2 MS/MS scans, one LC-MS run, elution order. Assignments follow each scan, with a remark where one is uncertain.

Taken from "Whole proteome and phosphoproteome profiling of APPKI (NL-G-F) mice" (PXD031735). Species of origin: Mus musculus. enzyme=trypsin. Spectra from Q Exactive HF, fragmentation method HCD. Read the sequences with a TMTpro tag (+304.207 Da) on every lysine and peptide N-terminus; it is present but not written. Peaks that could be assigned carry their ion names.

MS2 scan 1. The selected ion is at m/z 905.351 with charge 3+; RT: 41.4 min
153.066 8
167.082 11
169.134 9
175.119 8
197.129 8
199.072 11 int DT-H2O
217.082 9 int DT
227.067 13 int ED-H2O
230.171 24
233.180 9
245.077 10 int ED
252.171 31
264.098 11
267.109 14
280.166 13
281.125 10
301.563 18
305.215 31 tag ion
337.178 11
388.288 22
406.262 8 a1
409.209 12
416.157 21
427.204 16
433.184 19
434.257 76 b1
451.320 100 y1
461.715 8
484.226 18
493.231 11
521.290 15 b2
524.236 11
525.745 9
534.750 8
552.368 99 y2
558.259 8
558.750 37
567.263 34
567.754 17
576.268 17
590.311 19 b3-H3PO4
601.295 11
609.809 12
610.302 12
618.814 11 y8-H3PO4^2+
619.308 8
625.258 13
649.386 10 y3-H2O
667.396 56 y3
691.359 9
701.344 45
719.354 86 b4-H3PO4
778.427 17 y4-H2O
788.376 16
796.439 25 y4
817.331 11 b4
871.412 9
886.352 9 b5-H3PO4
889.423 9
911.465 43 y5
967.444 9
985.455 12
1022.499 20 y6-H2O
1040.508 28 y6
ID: ESS(+79.97)ES(+79.97)T(+79.97)NTT(+79.97)IEDEDTK
How sure: 30%
Competing matches: ESS(+79.97)ES(+79.97)T(+79.97)NT(+79.97)TIEDEDTK 25%; ESS(+79.97)ES(+79.97)TNT(+79.97)T(+79.97)IEDEDTK 25%; ESS(+79.97)EST(+79.97)NT(+79.97)T(+79.97)IEDEDTK 15%
Positional isomers that this scan does not fully resolve.
Source protein: Calcium/calmodulin-dependent protein kinase type II subunit alpha (Camk2a, P11798)
Taxon: Mus musculus

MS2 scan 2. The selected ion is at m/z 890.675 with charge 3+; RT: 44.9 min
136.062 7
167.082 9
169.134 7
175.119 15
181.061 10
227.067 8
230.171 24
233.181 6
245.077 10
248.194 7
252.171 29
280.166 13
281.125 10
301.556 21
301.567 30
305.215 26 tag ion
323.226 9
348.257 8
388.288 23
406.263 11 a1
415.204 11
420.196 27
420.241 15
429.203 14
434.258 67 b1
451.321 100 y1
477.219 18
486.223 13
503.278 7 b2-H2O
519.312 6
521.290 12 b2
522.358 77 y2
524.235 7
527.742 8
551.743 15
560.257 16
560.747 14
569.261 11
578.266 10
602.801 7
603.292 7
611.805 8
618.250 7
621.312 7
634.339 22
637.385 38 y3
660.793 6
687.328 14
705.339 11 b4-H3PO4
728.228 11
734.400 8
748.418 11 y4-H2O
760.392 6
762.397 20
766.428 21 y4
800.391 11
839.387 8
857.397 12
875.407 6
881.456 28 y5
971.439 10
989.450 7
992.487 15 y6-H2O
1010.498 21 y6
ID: ESS(+79.97)DS(+79.97)T(+79.97)NT(+79.97)TIEDEDAK
How sure: 35%
Competing matches: ESS(+79.97)DS(+79.97)T(+79.97)NTT(+79.97)IEDEDAK 25%; ESS(+79.97)DS(+79.97)TNT(+79.97)T(+79.97)IEDEDAK 15%; ESS(+79.97)DST(+79.97)NT(+79.97)T(+79.97)IEDEDAK 10%
Positional isomers that this scan does not fully resolve.
Source protein: Calcium/calmodulin-dependent protein kinase type II subunit beta (Camk2b, P28652)
Taxon: Mus musculus